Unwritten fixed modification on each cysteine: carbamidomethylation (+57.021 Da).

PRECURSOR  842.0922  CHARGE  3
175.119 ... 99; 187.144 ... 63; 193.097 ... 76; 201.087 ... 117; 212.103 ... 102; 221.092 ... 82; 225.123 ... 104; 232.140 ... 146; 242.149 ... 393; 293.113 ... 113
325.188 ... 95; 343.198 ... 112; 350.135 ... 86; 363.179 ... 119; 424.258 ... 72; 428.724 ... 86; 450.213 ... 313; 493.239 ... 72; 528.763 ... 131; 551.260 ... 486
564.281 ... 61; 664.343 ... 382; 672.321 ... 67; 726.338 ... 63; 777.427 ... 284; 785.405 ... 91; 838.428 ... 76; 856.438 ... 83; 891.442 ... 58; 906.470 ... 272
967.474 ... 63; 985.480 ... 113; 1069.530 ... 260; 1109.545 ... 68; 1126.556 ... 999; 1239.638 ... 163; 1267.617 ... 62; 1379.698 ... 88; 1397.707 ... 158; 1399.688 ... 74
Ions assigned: 1126.556 y(10); 551.260 y(5); 242.149 b(2); 664.343 y(6); 450.213 y(4); 777.427 y(7); 906.470 y(8); 1069.530 y(9); 1239.638 y(11); 1397.707 y(13); 232.140 y(2); 363.179 y(3); 201.087 internal AE; 985.480 b(9); 293.113 internal YE; 343.198 b(3); 225.123 b(2)-NH3; 175.119 y(1); 325.188 b(3)-H2O; 785.405 b(7); 1379.698 y(13)-H2O; 350.135 internal GYE; 856.438 b(8); 221.092 internal GY; 193.097 internal GY-CO; 838.428 b(8)-H2O; 424.258 b(4)-H2O; 1109.545 b(11)-H2O; 672.321 b(6); 967.474 b(9)-H2O; 1267.617 b(13)-H2O
Putative peptide: LQTVDDLAEAAGTIGYEILTSMGR, probability 0.99
Mods: none
Formula: C108H178N28O39S
Calculated mass: 2523.2527 Da
Intensity explained: 89%
Bonds covered: 18 of 23
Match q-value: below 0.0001
Taxon: Ruegeria pomeroyi
Observed mass: 2523.255 Da

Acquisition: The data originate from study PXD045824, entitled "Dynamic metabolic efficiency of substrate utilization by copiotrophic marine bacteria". Species listed for the study: Alteromonas macleodii and Ruegeria pomeroyi DSS-3. Sample conditions: strain: DSS-3; material: cells; medium: glucose + acetate. Protein digestion was performed with trypsin. Acquisition was done on Orbitrap Fusion.